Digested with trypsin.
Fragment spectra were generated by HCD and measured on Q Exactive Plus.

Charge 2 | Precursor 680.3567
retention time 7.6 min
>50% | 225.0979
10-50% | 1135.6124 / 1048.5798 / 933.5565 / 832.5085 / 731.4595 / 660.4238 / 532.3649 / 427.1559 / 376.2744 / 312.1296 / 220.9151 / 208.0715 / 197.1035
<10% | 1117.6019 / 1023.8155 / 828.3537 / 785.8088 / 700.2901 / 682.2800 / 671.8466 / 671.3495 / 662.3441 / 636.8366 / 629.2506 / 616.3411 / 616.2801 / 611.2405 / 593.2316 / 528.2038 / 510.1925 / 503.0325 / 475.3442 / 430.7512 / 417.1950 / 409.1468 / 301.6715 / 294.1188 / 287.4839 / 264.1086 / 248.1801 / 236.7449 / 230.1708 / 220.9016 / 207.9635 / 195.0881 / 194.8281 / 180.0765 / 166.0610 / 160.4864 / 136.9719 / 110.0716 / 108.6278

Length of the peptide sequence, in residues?
Residue count: 11.

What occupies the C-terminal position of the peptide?
It is lysine (K).

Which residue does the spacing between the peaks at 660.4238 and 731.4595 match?
The gap is 71.0357, which matches alanine (A), residue mass 71.0371.

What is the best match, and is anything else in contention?
SHSDTTAQGVK(+229.16) (high)

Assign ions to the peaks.
225.0979 is b2 | 532.3649 is y3 | 376.2744 is y1 | 1135.6124 is y9 | 731.4595 is y5 | 312.1296 is b3 | 660.4238 is y4 | 832.5085 is y6 | 1048.5798 is y8 | 197.1035 is a2 | 933.5565 is y7 | 427.1559 is b4 | 110.0716 is Imm-H | 671.8466 is precursor-NH3(2+) | 671.3495 is precursor-H2O(2+) | 510.1925 is b5-H2O | 294.1188 is b3-H2O | 682.2800 is b7-H2O | 611.2405 is b6-H2O | 230.1708 is tag ion | 1117.6019 is y9-H2O | 475.3442 is y2 | 528.2038 is b5 | 636.8366 is y10(2+) | 700.2901 is b7 | 409.1468 is b4-H2O | 828.3537 is b8 | 629.2506 is b6

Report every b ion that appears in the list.
b2, b3, b4, b5, b6, b7 and b8.